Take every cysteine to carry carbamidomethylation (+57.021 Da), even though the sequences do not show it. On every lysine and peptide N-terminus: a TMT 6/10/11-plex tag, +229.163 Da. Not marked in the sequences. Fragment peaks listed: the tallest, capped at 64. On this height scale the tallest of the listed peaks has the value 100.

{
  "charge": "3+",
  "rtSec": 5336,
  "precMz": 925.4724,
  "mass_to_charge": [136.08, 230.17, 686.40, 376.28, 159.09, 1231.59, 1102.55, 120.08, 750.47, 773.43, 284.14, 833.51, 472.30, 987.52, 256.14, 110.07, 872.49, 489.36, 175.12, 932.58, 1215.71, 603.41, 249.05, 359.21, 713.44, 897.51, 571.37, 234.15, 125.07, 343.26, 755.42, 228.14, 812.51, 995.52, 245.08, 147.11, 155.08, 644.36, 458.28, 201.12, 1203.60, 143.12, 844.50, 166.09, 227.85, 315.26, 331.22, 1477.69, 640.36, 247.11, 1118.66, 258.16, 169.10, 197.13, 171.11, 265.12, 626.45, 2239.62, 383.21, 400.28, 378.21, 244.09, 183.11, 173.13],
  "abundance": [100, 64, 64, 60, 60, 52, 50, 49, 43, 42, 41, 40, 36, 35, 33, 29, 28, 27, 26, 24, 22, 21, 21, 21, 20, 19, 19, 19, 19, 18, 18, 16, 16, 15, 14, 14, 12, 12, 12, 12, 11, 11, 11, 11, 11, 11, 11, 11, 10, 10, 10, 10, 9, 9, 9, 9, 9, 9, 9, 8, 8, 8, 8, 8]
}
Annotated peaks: y1 +K = 376.28; y2 +L = 489.36; y3 +N = 603.41; y4 +F = 750.47; y5 +M[Oxidation] = 897.51; y8++ +PWV = 640.36; b1 +I = 343.26; b2 +E = 472.30; b3 +V = 571.37; b4 +D = 686.40; b5 +S = 773.43; b6 +V = 872.49; b7 +D = 987.52; b8 +D = 1102.55; b9 +E = 1231.59; y5-CH4SO = 833.51; y6-CH4SO = 932.58; y7-CH4SO = 1118.66; y8-CH4SO = 1215.71; b5-H2O = 755.42; b11-H2O = 1477.69; a1 = 315.26; a6 = 844.50; a9 = 1203.60; internal NL = 228.14; internal DE = 245.08; internal YT-H2O = 247.11; internal PW-CO = 256.14; internal YT = 265.12; internal PW = 284.14; internal PWV = 383.21; immonium F = 120.08; immonium Y = 136.08; immonium W = 159.09; intact tag = 230.17
Candidate: IEVDSVDDEYTPWVM[Oxidation]FNLK
Posterior probability: 0.99
Modified residues: oxidation on M15
Elemental formula: C121[13C]8H194N24[15N]2O39S
Explained intensity: 74%
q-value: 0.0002
Organism: Drosophila melanogaster
Observed mass: 2773.395 Da
Residues the ladder does not order: Y10-T11, P12-V14

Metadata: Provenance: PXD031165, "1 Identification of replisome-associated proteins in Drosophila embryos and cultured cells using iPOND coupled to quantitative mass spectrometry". Source organism: Drosophila melanogaster. Sample conditions: extract: iPOND streptavidin pull-down of EdU-labelled nascent chromatin; multiplexed conditions: EdU pulse and thymidine chase replicates. Proteolytic enzyme: trypsin. Note that fragmentation was by HCD.